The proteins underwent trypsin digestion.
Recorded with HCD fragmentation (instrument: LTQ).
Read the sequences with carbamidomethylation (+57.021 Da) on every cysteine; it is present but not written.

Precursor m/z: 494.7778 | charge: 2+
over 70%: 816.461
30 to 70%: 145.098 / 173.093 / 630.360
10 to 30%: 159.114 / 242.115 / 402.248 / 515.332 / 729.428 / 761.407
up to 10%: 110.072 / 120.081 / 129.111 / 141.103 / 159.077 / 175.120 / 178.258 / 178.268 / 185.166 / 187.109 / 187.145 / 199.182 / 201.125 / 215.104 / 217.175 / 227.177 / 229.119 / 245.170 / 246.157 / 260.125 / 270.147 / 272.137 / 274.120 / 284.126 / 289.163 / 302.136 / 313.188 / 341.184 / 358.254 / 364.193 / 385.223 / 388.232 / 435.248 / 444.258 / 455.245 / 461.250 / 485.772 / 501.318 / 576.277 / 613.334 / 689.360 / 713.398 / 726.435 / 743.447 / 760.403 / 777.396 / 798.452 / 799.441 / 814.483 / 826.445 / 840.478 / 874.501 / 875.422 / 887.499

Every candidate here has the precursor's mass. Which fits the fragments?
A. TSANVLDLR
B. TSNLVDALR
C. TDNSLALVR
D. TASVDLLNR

Option D.

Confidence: confident, 99%
Annotated peaks: 145.098 -> a2; 159.077 -> int AS; 159.114 -> int SV-CO; 173.093 -> b2; 175.120 -> y1; 187.109 -> int SV; 199.182 -> int LL-CO; 201.125 -> int DL-CO; 215.104 -> int VD; 227.177 -> int LL; 229.119 -> int DL; 242.115 -> b3-H2O; 260.125 -> b3; 272.137 -> y2-NH3; 284.126 -> int SVD-H2O; 289.163 -> y2; 302.136 -> int SVD; 341.184 -> b4-H2O; 385.223 -> y3-NH3; 402.248 -> y3; 435.248 -> y8-H2O 2+; 485.772 -> precursor-H2O 2+; 515.332 -> y4; 613.334 -> y5-NH3; 630.360 -> y5; 729.428 -> y6; 798.452 -> y7-H2O; 799.441 -> y7-NH3; 816.461 -> y7; 887.499 -> y8